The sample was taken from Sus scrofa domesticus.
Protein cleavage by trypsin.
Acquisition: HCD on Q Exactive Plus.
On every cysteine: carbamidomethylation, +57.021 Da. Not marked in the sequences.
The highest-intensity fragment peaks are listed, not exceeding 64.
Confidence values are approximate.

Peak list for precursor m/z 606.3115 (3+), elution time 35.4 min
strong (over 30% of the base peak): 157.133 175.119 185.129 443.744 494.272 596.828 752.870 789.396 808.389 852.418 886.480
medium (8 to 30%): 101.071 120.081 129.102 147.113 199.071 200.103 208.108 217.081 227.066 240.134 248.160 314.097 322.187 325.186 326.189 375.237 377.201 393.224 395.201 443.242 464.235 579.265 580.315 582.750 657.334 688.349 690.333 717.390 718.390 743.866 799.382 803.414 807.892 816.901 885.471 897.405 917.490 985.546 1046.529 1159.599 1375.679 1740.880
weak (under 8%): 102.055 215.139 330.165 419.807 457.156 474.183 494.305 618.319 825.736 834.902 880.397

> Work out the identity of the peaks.
147.113 y1 | 248.160 y2 | 377.201 y3 | 464.235 y4 | 579.265 y5 | 789.396 y7 | 395.201 y7^2+ | 917.490 y8 | 1046.529 y9 | 580.315 y10^2+ | 1375.679 y12 | 688.349 y12^2+ | 752.870 y13^2+ | 816.901 y14^2+ | 852.418 y15^2+ | 185.129 b2 | 129.102 y1-H2O | 743.866 y13-H2O^2+ | 807.892 y14-H2O^2+ | 808.389 y14-NH3^2+ | 157.133 a2 | 199.071 int. ES-H2O | 200.103 int. AQ | 217.081 int. ES | 330.165 int. SEI | 474.183 int. QESE | 101.071 imm Q | 102.055 imm E

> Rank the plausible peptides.
IAQESEIEKPIDSETK [0.99]

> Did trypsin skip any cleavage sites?
Count: 0.

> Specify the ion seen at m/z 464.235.
At m/z 464.235: y4, corresponding to the last 4 residues (SETK), charge 1+.